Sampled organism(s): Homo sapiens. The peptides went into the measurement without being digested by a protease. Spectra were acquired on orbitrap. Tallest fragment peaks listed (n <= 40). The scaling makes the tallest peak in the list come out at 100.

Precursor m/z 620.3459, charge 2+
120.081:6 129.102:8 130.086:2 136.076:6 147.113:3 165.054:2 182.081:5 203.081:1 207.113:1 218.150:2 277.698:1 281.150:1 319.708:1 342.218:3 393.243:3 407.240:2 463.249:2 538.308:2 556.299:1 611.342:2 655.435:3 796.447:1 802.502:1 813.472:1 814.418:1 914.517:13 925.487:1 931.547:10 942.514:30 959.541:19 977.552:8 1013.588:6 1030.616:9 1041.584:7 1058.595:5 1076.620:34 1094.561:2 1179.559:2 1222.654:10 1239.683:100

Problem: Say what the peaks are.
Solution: 182.08 = y1, 281.15 = y2, 556.30 = y8++, 277.70 = b4++, 342.22 = b5++, 959.54 = b7, 1094.56 = y8-NH3, 813.47 = b6-NH3, 407.24 = b6-NH3++, 942.51 = b7-NH3, 1041.58 = b8-NH3, 931.55 = a7, 611.34 = p-H2O++, 1239.68 = p, 120.08 = immonium F, 136.08 = immonium Y

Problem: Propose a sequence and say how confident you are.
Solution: {"KLRREFEVY": 0.99}